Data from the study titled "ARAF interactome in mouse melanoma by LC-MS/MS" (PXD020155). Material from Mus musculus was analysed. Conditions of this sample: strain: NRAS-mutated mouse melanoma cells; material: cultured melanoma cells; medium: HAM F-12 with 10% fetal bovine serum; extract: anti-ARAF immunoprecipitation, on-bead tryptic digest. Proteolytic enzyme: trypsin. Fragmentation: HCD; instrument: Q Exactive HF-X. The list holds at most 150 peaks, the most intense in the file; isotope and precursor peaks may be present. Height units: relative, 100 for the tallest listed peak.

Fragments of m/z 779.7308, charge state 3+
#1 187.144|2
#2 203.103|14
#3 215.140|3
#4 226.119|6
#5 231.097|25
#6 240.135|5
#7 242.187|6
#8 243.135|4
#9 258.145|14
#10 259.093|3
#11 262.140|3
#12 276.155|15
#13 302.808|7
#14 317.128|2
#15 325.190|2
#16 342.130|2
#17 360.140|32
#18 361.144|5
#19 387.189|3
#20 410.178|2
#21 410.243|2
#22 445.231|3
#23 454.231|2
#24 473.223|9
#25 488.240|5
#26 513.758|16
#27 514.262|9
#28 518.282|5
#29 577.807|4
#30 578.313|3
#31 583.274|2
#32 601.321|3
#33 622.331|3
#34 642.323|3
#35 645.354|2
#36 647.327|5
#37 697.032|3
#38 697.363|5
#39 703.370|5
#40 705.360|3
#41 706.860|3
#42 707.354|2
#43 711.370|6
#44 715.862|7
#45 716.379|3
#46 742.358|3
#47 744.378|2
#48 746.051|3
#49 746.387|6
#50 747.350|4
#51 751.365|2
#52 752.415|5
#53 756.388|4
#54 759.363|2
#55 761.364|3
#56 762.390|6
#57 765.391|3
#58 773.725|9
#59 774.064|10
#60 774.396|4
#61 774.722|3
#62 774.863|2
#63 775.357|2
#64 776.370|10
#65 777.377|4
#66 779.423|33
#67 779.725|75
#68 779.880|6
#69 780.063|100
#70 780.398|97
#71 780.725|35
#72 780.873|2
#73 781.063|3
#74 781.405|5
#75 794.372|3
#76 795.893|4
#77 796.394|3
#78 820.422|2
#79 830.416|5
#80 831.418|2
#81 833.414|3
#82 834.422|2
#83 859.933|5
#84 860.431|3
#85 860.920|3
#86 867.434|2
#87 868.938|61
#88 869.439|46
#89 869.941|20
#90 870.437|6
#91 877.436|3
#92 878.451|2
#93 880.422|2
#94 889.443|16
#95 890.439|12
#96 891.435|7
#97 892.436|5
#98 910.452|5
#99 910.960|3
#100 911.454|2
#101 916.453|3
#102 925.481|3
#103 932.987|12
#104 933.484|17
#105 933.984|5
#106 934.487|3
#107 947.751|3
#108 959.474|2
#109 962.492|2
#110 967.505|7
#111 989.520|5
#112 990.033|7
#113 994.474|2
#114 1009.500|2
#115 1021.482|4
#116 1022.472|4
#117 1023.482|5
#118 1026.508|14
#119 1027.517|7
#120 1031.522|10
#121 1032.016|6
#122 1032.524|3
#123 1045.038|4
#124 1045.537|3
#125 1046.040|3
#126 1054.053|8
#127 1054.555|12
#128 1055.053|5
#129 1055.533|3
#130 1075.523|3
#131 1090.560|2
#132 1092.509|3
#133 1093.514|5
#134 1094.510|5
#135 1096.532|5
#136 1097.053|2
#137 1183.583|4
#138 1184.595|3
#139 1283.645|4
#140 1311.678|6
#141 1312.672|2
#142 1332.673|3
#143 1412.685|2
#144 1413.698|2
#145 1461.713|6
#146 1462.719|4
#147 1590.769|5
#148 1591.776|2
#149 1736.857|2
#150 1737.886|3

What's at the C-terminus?
It is lysine (K).

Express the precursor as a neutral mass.
It is 2336.171 Da, since (m/z − 1.00728) × 3 gives that value.

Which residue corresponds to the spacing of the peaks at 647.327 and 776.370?
Subtraction gives 129.043, which matches the residue mass of glutamate (E) (129.043).

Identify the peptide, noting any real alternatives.
TEELKPQVEEKHLEELEEK
Confidence: confident
Not ruled out: none

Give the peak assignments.
868.938 y14++
869.439 y14++ 13C
360.140 b3
231.097 b2
869.941 y14++ 13C2
933.484 y15++ 13C
889.443 y7
513.758 y8++
276.155 y2
258.145 y2-H2O
203.103 y3++
1026.508 y8
1054.555 b9
890.439 y7 13C
932.987 y15++
776.370 y6
774.064 precursor-H2O+++ 13C
1031.522 b17++
773.725 precursor-H2O+++
473.223 b4
514.262 y8++ 13C
1054.053 y17++
891.435 y7 13C2
1027.517 y8 13C
715.862 b12-H2O++
226.119 internal PQ
870.437 y14++ 13C3
711.370 internal PQVEEK
1311.678 b11
242.187 internal LK
1032.016 b17++ 13C
746.387 y18+++ 13C
361.144 b3 13C
989.520 y16++
933.984 y15++ 13C2
518.282 y4
892.436 y7 13C3
910.452 b15++
859.933 y14-H2O++
647.327 y5
756.388 y12++
577.807 y9++
1183.583 b10
774.396 precursor-H2O+++ 13C2
1283.645 y10
1045.038 y17-H2O++
777.377 y6 13C
243.135 internal EL
746.051 y18+++
1184.595 b10 13C
860.431 y14-H2O++ 13C
445.231 y7++
387.189 y3-H2O
1046.040 y17-H2O++ 13C2
925.481 b8
642.323 y10++
910.960 b15++ 13C
578.313 y9++ 13C
934.487 y15++ 13C3
601.321 b5
1032.524 b17++ 13C2
215.140 internal EL-CO
259.093 internal EE
1045.537 y17-H2O++ 13C
706.860 y11++
342.130 b3-H2O
583.274 internal PQVEE
1312.672 b11 13C
820.422 y13++
1736.857 y14
325.190 internal PQV
454.231 internal PQVE
1412.685 y11
1413.698 y11 13C
1009.500 y8-NH3
911.454 b15++ 13C2